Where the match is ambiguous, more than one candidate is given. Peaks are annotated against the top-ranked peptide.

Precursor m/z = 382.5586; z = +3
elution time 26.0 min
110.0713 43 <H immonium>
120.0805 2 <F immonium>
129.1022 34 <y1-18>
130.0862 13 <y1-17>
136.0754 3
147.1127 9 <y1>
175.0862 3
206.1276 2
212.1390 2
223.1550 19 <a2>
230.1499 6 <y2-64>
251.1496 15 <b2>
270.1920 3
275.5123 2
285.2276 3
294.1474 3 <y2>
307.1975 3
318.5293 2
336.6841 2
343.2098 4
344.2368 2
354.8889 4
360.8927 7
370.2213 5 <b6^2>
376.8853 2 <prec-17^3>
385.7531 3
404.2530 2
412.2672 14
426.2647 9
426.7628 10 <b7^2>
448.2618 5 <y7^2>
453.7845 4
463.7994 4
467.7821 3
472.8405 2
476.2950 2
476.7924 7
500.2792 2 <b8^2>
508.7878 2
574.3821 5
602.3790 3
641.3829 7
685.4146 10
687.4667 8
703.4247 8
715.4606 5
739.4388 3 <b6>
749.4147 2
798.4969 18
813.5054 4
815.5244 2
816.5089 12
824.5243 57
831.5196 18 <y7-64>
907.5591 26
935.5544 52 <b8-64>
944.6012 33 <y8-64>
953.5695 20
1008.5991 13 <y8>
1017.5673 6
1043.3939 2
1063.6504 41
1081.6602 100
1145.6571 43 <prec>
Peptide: HLFRKGIM(ox)K
Estimated probability: 0.99
Modified residues: oxidation on M8; Chemical formula: C52H88N16O11S; Monoisotopic mass: 1144.6539 Da; Mass error: +0.0 ppm; Bond coverage: 5 of 8; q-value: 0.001

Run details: Sample species: Homo sapiens. Sample details: strain: Jurkat; material: cells; health: T-cell acute lymphoblastic leukemia; treatment: lysis with Triton X-100; dose: 0.113% (w/v); detergent concentration: high relative to critical micelle concentration; extract: HLA class I immunoprecipitation (W6/32); fraction: pooled odd fractions. Peptides analyzed as is, no protease digest. Spectrometer: Orbitrap Fusion Lumos.